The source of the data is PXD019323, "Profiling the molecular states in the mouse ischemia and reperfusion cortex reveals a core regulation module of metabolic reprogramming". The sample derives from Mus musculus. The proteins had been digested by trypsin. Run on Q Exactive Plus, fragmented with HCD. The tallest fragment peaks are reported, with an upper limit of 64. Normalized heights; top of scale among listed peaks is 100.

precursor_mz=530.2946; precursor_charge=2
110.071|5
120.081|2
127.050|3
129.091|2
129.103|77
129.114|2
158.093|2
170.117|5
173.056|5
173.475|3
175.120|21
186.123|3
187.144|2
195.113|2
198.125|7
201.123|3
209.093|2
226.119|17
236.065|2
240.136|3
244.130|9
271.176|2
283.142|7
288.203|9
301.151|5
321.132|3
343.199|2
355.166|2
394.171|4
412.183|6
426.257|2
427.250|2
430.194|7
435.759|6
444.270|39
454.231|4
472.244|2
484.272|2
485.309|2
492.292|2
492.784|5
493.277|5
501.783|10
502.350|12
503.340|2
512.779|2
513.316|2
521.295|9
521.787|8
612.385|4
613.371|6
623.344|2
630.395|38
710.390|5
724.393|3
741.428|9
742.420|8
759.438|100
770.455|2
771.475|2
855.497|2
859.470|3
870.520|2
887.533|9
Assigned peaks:
759.438	y5
444.270	y6²⁺
630.395	y4
175.120	y1
501.783	y7²⁺
288.203	y2
887.533	y6
244.130	DK internal
741.428	y5-H2O
521.295	parent-H2O²⁺
430.194	b4
283.142	b3-H2O
435.759	y6-NH3²⁺
412.183	b4-H2O
613.371	y4-NH3
173.056	b2
301.151	b3
454.231	EQK[hydroxyisobutyryl]-H2O internal
612.385	y4-H2O
485.309	y3-NH3
158.093	y1-NH3
129.114	immonium R
271.176	y2-NH3
472.244	EQK[hydroxyisobutyryl] internal
343.199	QK[hydroxyisobutyryl] internal
Proposed sequence: GDKEQK[hydroxyisobutyryl]LR [90%]
Monoisotopic mass: 1058.5720 Da
Error: +2.5 ppm
Explained intensity: 59%
Bond coverage: 6 of 7
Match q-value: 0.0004
Protein match: Calcineurin subunit B type 1 (Ppp3r1, Q63810)
Location: 86-93
Organism: Mus musculus
Neutral mass: 1058.575 Da
Stretches of unproven order: Q5-K6